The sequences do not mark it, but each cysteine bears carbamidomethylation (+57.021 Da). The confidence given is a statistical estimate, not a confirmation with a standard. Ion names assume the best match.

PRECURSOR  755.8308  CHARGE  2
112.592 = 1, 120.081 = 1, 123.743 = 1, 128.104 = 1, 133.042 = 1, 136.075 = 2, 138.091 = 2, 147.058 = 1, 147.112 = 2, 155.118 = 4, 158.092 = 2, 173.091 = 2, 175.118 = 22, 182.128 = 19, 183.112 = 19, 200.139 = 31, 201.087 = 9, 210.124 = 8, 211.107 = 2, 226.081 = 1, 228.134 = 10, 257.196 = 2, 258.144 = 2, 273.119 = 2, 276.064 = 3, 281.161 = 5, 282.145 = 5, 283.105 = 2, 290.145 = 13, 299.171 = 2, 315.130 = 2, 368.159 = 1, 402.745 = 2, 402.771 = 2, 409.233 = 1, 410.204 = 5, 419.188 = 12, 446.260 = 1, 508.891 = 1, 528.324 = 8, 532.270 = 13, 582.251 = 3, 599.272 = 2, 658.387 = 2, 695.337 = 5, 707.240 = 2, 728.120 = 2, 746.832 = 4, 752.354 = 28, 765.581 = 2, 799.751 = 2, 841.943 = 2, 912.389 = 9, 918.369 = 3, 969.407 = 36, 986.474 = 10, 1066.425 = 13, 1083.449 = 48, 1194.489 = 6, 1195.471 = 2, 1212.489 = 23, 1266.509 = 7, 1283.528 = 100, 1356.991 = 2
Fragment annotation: 175.118 y1 | 290.145 y2 | 419.188 y3 | 532.270 y4 | 695.337 y5 | 752.354 y6 | 912.389 y7 | 969.407 y8 | 1083.449 y9 | 1212.489 y10 | 1283.528 y11 | 228.134 b2 | 299.171 b3 | 599.272 b6 | 158.092 y1-17 | 273.119 y2-17 | 1066.425 y9-17 | 1194.489 y10-18 | 1195.471 y10-17 | 1266.509 y11-17 | 210.124 b2-18 | 211.107 b2-17 | 281.161 b3-18 | 282.145 b3-17 | 410.204 b4-18 | 582.251 b6-17 | 200.139 a2 | 746.832 prec-18^2+ | 173.091 int. AE-28 | 201.087 int. AE | 315.130 int. AEN | 133.042 immonium C(cam) | 136.075 immonium Y
Leading candidate: QVAENGCGYLEDR
Confidence: 0.99
Modified residues: only the fixed ones; Chemical formula: C61H95N19O24S; Theoretical neutral mass: 1509.6518 Da; Precursor error: -3.1 ppm; Intensity explained: 81%; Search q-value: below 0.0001; Protein: Glutamine synthetase (G4V9E4); Position in protein: 331-343; Measured neutral mass: 1509.647 Da

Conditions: Sample from Schistosoma mansoni. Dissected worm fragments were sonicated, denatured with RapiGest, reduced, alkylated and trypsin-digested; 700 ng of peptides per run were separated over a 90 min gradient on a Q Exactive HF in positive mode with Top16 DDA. Experimental condition: material: esophageal fragment of adult worm; time: adult, 45 days after mouse infection. The proteins underwent trypsin digestion. Acquisition instrument: Q Exactive HF.